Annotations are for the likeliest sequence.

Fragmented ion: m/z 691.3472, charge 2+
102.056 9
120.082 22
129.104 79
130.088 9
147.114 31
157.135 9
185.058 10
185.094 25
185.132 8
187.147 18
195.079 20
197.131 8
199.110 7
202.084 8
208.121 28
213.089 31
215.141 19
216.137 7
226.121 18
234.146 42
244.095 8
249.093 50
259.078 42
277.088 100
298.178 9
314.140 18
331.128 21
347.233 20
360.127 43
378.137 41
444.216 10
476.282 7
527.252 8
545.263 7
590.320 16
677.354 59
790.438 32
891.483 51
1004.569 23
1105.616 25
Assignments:
b2 277.09
y1-H2O 129.10
y6 677.35
y8 891.48
a2 249.09
b3-H2O 360.13
y2 234.15
b2-H2O 259.08
b3 378.14
y7 790.44
b2-CH4SO 213.09
y1 147.11
y10 1105.62
y9 1004.57
int SNE 331.13
y3 347.23
int TL 215.14
b3-CH4SO 314.14
int TL-CO 187.15
y5 590.32
int ISNE 444.22
y1-NH3 130.09
Imm-E 102.06
int SN 202.08
int TL-H2O 197.13
int NE 244.10
y4 476.28
y2-H2O 216.14
Leading candidate: M(+15.99)ETLTISNELSK
How sure: near certain, 99%
PTMs: oxidation on M1
Molecular formula: C57H100N14O23S
Intensity explained: 83%
Cleavages seen: 10 of 11
Precursor neutral mass: 1380.680 Da
Order not shown by the fragments: M1-E2

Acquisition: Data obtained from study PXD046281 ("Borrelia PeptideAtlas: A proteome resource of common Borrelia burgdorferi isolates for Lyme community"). Biological source: Borreliella burgdorferi. Conditions of this sample: strain: B31; time: stationary phase; method: Q Exactive.